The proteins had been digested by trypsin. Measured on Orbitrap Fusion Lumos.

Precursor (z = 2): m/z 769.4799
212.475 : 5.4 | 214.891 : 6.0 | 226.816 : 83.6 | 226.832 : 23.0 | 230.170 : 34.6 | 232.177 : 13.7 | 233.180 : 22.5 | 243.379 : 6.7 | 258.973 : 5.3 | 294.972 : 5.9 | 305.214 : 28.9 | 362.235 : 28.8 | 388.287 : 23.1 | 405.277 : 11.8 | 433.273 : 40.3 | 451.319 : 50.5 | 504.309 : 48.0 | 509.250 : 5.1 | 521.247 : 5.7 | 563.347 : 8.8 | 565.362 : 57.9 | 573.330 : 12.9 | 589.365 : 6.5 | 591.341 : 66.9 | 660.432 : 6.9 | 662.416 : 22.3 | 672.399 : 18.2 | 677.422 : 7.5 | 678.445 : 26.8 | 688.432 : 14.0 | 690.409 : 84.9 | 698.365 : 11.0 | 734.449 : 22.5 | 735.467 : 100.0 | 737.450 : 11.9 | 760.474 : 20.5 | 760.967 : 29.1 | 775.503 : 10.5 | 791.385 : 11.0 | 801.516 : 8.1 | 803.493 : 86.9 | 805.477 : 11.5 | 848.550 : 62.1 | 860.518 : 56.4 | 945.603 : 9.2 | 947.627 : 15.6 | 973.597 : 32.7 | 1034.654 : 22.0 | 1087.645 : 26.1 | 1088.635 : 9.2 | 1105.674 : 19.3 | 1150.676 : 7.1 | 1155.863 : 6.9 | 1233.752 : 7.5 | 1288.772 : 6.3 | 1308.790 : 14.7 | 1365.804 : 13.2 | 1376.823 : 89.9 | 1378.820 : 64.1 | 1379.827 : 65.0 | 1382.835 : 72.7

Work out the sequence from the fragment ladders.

The precursor m/z of 769.4799 at charge 2+ translates to a neutral mass of 1536.945 Da.

In the y series, reading runs from the C-terminus and begins at water plus a proton (19.018):
y1 451.319: +432.301 = K(+304.21)
y2 565.362: +114.043 = N
y3 678.445: +113.083 = L/I
y4 735.467: +57.022 = G
y5 848.550: +113.083 = L/I
y6 947.627: +99.077 = V
y7 1034.654: +87.027 = S
Interval from the last y ion to the full peptide (MH+): 503.30 = a gap that may be A + Q, after taking off the terminal +304.21 (this step gives no order)

b series, read from the N-terminus, starting from a proton (1.007):
b1 362.235: +361.228 = G with the terminal +304.21
b2 433.273: +71.038 = A
b3 504.309: +71.036 = A
b4 591.341: +87.032 = S
b5 690.409: +99.068 = V
b6 803.493: +113.084 = L/I
b7 860.518: +57.025 = G
b8 973.597: +113.079 = L/I
b9 1087.645: +114.048 = N
From the final b ion to the whole peptide (MH+ minus water): 432.30 = K(+304.21)

Calculated mass 1536.948 Da; matched peptide (tmtpro)-GAASVIGLNK(tmtpro). The steps do not tell L from I, so the letters chosen there are not shown by the ladders.

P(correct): 99%
Assignments: 305.214: tag ion, 362.235: b1, 405.277: a2, 433.273: b2, 451.319: y1, 504.309: b3, 563.347: a4, 565.362: y2, 573.330: b4-H2O, 591.341: b4, 660.432: y3-H2O, 662.416: a5, 672.399: b5-H2O, 678.445: y3, 690.409: b5, 735.467: y4, 760.474: parent-H2O 2+, 760.967: parent-NH3 2+, 775.503: a6, 803.493: b6, 848.550: y5, 860.518: b7, 945.603: a8, 947.627: y6, 973.597: b8, 1034.654: y7, 1087.645: b9